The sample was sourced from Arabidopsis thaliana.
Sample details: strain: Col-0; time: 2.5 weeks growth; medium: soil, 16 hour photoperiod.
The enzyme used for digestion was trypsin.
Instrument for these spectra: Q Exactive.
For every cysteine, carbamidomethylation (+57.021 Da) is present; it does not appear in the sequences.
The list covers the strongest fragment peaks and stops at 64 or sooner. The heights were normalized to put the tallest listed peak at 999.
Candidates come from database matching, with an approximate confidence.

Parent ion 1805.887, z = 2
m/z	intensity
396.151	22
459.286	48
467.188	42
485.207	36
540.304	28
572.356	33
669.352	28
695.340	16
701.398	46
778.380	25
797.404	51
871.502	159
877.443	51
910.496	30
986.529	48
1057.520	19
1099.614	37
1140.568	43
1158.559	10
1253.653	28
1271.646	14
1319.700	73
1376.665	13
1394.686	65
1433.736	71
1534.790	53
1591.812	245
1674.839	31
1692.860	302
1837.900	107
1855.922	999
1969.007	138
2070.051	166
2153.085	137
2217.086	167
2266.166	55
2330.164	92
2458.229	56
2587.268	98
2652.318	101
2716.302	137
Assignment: [Gln->pyro-Glu]-QSQSAPLTVEEQIM[Oxidation]TIYTGTNGYLDGLEIGQVR, probability 0.99
Elemental formula: C156H248N40O56S; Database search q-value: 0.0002; Observed mass: 3609.759 Da; Residues whose order the peaks leave open: Q1-A5, P6-L7, T8-V9, G22-Y23, G26-L27, I29-R33
Ions assigned: 572.356 = y5, 701.398 = y6, 871.502 = y8, 986.529 = y9, 1099.614 = y10, 1319.700 = y12, 1433.736 = y13, 1534.790 = y14, 1591.812 = y15, 1692.860 = y16, 1855.922 = y17, 1969.007 = y18, 2070.051 = y19, 2217.086 = y20, 2330.164 = y21, 2458.229 = y22, 2587.268 = y23, 2716.302 = y24, 485.207 = b5, 695.340 = b7, 1394.686 = b13, 1674.839 = y16-H2O, 1837.900 = y17-H2O, 2153.085 = y20-CH4SO, 2266.166 = y21-CH4SO, 2652.318 = y24-CH4SO, 396.151 = b4-H2O, 467.188 = b5-H2O, 778.380 = b8-H2O, 877.443 = b9-H2O, 1376.665 = b13-H2O, 540.304 = int PLTVE, 669.352 = int PLTVEE